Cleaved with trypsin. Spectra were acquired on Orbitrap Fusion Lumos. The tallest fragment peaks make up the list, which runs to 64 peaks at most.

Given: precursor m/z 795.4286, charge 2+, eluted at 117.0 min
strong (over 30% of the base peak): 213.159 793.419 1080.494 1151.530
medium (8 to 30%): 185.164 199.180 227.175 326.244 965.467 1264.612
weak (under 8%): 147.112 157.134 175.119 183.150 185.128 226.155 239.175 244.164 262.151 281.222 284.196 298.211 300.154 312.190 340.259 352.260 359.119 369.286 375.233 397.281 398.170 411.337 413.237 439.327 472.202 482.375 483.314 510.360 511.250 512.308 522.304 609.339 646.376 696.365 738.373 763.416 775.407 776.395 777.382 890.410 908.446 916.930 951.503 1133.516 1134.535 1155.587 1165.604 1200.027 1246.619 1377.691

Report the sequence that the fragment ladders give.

Charge 2+ and m/z 795.4286 put the neutral mass of the precursor at 1588.843 Da.

y ladder, starting at 19.018 for water plus a proton, read from the C-terminus:
y1 175.119: +156.101 = R
y2 262.151: +87.032 = S
y3 375.233: +113.082 = L/I
y4 522.304: +147.071 = F
y5 609.339: +87.035 = S
y6 696.365: +87.026 = S
y7 793.419: +97.054 = P
y8 908.446: +115.027 = D
y9 965.467: +57.021 = G
y10 1080.494: +115.027 = D
y11 1151.530: +71.036 = A
y12 1264.612: +113.082 = L/I
y13 1377.691: +113.079 = L/I
Last y ion to whole peptide (MH+): 212.16 = a gap, perhaps L/I + V

b fragments, read from the N-terminus, starting with one proton (1.007):
b2 213.159: +212.152 = a gap, perhaps L/I + V
b3 326.244: +113.085 = L/I
b4 439.327: +113.083 = L/I
b5 510.360: +71.033 = A

What the steps support is [212.152 Da]LLADGDPSSFLSR; they leave the rest open. Leu and Ile weigh the same, so both are written L.

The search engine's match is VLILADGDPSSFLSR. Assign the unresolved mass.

The gap of 212.152 is VL, calculated 212.152.
Peptide mass: 1588.846 Da (calculated).

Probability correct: 0.99
Identified fragments: internal LA-CO (157.134); y1 (175.119); internal LA (185.128); a2 (185.164); internal LI-CO (199.180); b2 (213.159); internal LI (227.175); y2 (262.151); internal ILA (298.211); internal LAD (300.154); b3 (326.244); internal LIL (340.259); internal ADGD (359.119); y3 (375.233); internal ILAD (413.237); b4 (439.327); b5 (510.360); y4 (522.304); y5 (609.339); y6 (696.365); y7-H2O (775.407); y7-NH3 (776.395); y7 (793.419); y8 (908.446); y9 (965.467); y10 (1080.494); y11-H2O (1133.516); y11 (1151.530); y12 (1264.612); y13 (1377.691)